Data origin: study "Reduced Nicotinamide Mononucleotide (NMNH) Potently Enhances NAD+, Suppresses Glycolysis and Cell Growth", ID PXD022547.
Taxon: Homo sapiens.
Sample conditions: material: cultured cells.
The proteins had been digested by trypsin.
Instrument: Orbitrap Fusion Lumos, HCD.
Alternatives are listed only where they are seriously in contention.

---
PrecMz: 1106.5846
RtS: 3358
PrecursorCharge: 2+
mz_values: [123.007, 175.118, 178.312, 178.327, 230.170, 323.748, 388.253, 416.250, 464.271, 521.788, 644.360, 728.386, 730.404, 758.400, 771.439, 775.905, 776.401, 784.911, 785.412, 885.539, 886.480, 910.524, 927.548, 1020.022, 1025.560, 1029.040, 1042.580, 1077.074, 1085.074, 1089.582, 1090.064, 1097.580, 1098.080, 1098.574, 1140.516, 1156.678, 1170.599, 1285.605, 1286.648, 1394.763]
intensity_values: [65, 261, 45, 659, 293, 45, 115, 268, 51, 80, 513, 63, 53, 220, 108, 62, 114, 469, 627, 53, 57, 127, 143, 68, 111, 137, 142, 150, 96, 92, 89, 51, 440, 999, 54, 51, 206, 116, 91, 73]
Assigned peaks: 175.118 -> y1, 771.439 -> y8, 927.548 -> y9, 464.271 -> y9²⁺, 1042.580 -> y10, 521.788 -> y10²⁺, 784.911 -> y15²⁺, 416.250 -> b1, 644.360 -> b3, 758.400 -> b4, 1170.599 -> b8, 1285.605 -> b9, 910.524 -> y9-NH3, 1025.560 -> y10-NH3, 775.905 -> y15-H2O²⁺, 776.401 -> y15-NH3²⁺, 388.253 -> a1, 730.404 -> a4, 1097.580 -> p-H2O²⁺, 1098.080 -> p-NH3²⁺, 230.170 -> whole tag, 785.412 -> y15²⁺ iso1, 1098.574 -> p-NH3²⁺ iso1
Potential peptides:
#1 [TMT6plex]-WIDNPTVDDRGVGQAAIR - 90%
Molecular formula: C93[13C]4H155N28[15N]O30
Calculated mass: 2211.1599 Da
Error: -2.4 ppm
Explained intensity: 75%
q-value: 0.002
Organism: Homo sapiens
Precursor neutral mass: 2211.155 Da
Residues the ladder does not order: I2-D3, P5-D8, G11-I17